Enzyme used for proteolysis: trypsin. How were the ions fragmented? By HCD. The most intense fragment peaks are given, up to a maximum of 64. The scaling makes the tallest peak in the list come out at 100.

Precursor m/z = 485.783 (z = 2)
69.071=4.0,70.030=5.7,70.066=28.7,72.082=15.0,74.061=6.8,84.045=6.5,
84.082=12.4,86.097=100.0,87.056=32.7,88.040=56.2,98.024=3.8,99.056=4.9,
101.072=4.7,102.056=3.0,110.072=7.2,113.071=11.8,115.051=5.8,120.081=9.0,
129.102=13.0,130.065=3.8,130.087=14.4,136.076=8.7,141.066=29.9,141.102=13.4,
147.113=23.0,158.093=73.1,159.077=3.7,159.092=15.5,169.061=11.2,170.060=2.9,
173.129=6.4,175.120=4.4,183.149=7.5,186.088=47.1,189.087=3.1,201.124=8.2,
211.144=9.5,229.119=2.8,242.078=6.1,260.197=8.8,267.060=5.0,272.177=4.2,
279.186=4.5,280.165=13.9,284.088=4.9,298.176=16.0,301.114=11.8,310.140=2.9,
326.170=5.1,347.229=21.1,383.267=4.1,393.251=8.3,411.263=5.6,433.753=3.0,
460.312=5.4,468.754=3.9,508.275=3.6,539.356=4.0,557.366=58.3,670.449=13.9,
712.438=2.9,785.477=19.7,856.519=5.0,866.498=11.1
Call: NADLPLSIK
Assignment confidence: 0.99
Molecular formula: C43H75N11O14
Theoretical neutral mass: 969.5495 Da
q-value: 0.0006
Cleavage: one end was not made by the enzyme
Residues whose order the peaks leave open: none
Fragment matches: y(1) (147.113) | y(2) (260.197) | y(3) (347.229) | y(4) (460.312) | y(5) (557.366) | y(5)++ (279.186) | y(6) (670.449) | y(7) (785.477) | y(8) (856.519) | b(2) (186.088) | b(3) (301.114) | y(1)-H2O (129.102) | y(1)-NH3 (130.087) | y(5)-H2O (539.356) | b(2)-NH3 (169.061) | b(3)-NH3 (284.088) | a(1) (87.056) | a(2) (158.093) | int. LS-CO (173.129) | int. LP-CO (183.149) | int. LS (201.124) | int. LP (211.144) | int. DL (229.119) | int. PLS-H2O (280.165) | int. PLS (298.176) | int. DLP (326.170) | int. LPLS (411.263) | imm(P) (70.066) | imm(K-NH3) (84.082) | imm(L/I) (86.097) | imm(D) (88.040)